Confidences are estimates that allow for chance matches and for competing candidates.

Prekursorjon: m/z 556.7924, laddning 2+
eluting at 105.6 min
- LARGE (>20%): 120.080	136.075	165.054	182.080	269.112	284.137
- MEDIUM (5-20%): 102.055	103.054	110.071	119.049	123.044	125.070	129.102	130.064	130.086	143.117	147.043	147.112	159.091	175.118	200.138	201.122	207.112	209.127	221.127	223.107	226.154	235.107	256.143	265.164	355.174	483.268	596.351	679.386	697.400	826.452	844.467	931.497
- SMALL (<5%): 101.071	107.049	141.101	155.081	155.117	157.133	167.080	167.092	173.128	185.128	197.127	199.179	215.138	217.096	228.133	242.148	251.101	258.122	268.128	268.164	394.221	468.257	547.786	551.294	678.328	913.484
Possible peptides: {"KPWALTFSY": "confident"}
Molecular formula: C56H77N11O13
Calculated monoisotopic mass: 1111.5702 Da
Precursor mass error: +0.0 ppm
Intensity explained: 64%
Bonds covered: 6 of 8
Precursor neutral mass: 1111.570 Da
Termini: one end was not made by the enzyme
Stretches of unproven order: K1-P2, W3-A4
Marked peaks: 120.080 = F immonium, 136.075 = Y immonium, 157.133 = internal AL-CO, 159.091 = W immonium, 182.080 = y1, 185.128 = internal AL, 197.127 = internal LT-H2O, 207.112 = internal FS-CO, 209.127 = b2-NH3, 215.138 = internal LT, 217.096 = internal FS-H2O, 226.154 = b2, 235.107 = internal FS, 251.101 = y2-H2O, 256.143 = internal PW-CO, 258.122 = internal WA, 269.112 = y2, 284.137 = internal PW, 355.174 = internal PWA, 394.221 = b3-H2O, 468.257 = internal PWAL, 483.268 = b4, 547.786 = p-H2O²⁺, 596.351 = b5, 679.386 = b6-H2O, 697.400 = b6, 826.452 = b7-H2O, 844.467 = b7, 913.484 = b8-H2O, 931.497 = b8

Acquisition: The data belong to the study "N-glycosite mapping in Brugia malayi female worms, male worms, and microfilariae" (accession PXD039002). Taxon: Brugia malayi. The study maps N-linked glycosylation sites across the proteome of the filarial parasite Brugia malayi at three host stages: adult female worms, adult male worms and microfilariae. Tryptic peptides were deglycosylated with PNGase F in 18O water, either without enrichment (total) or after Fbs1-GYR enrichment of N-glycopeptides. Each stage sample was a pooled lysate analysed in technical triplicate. Conditions of this sample: material: microfilariae; time: microfilariae; treatment: PNGase F deglycosylation in 18O water; extract: total tryptic peptides (no enrichment). Proteins were digested with trypsin. Fragment spectra were generated by HCD and measured on Q Exactive.